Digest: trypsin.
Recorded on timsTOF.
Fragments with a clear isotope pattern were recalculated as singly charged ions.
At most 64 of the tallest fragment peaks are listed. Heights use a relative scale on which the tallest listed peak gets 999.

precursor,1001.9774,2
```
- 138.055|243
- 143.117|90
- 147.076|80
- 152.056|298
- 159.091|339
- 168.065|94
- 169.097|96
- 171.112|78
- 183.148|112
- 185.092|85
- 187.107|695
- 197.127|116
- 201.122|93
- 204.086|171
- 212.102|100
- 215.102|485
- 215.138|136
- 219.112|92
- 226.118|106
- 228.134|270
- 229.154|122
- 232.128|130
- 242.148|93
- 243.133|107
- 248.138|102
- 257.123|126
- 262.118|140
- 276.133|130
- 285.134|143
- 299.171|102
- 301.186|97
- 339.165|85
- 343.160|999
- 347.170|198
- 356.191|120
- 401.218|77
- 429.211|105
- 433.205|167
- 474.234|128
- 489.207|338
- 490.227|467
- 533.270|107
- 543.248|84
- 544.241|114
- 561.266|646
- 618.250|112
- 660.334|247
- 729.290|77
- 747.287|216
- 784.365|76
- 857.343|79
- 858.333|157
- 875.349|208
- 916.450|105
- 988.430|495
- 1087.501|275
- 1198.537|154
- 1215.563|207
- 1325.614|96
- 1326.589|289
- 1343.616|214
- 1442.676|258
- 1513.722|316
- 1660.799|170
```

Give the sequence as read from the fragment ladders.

Precursor m/z 1001.9774, charge 2+, neutral mass 2001.940 Da.

y series | from C-terminus | start H2O + H+ (19.018):
y? 489.207: +470.189 = a gap of unknown composition
y? 618.250: +129.043 = E
y? 747.287: +129.037 = E
y? 875.349: +128.062 = Q
y? 988.430: +113.081 = L/I
y? 1087.501: +99.071 = V
y? 1215.563: +128.062 = Q
y? 1343.616: +128.053 = Q
y? 1442.676: +99.060 = V
y? 1513.722: +71.046 = A
y? 1660.799: +147.077 = F
What is left from the last y ion to MH+: 342.15 = a gap of unknown composition

b ladder, read from the N-terminal end, beginning with a proton (1.007):
b2 215.102: +214.095 = perhaps D + V (order unknown)
b3 343.160: +128.058 = Q
b4 490.227: +147.067 = F
b5 561.266: +71.039 = A
b6 660.334: +99.068 = V
b8 916.450: +256.116 = a mass that would fit Q + Q

That gives [gap 214.095]QFAVQQVLQEE[gap 470.189]; these steps do not settle the rest. Any L could be I.

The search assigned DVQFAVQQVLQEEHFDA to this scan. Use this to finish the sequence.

Gap 214.095 -> DV (214.095)
Gap 470.189 -> HFDA (470.191)
Whole peptide: calculated 2001.943 Da, measured 2001.940.

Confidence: very high, 99%
Peak annotations: 489.207 y4; 618.250 y5; 747.287 y6; 875.349 y7; 988.430 y8; 1087.501 y9; 1215.563 y10; 1343.616 y11; 1442.676 y12; 1513.722 y13; 1660.799 y14; 215.102 b2; 343.160 b3; 490.227 b4; 561.266 b5; 660.334 b6; 916.450 b8; 857.343 y7-H2O; 1198.537 y10-NH3; 1325.614 y11-H2O; 1326.589 y11-NH3; 543.248 b5-H2O; 544.241 b5-NH3; 187.107 a2; 533.270 a5; 143.117 int AV-CO; 171.112 int AV; 219.112 int FA; 228.134 int VQ; 242.148 int LQ; 248.138 int QF-CO; 257.123 int QQ; 276.133 int QF; 285.134 int HF; 299.171 int AVQ; 347.170 int QFA; 356.191 int VQQ